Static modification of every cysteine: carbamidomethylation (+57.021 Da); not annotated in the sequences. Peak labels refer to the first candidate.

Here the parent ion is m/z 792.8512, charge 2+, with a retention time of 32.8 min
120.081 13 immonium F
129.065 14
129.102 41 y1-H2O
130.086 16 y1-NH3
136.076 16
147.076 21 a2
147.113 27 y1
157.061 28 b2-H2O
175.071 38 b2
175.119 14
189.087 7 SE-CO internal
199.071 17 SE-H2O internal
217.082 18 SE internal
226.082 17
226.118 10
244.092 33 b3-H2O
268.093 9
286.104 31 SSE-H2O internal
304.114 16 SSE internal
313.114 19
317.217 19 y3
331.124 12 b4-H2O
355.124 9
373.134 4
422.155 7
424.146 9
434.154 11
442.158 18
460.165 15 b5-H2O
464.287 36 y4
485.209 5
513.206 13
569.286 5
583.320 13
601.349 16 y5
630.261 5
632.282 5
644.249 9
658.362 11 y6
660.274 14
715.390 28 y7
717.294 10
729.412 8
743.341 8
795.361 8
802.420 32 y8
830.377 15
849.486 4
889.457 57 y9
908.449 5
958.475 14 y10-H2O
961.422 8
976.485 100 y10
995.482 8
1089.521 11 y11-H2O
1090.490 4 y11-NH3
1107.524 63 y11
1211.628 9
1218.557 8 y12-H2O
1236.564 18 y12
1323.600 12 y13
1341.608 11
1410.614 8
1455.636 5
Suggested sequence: SSSSEMSSSGGHFGLK (99%)
Chemical formula: C64H101N19O26S
Calculated mass: 1583.6886 Da
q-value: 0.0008
Taxon: Mus musculus
Neutral mass: 1583.688 Da
Termini: one end was not made by the enzyme
Residues the ladder does not order: G14-L15

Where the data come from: The biological material was derived from Mus musculus. The proteins underwent trypsin digestion. These are HCD spectra acquired on Q Exactive.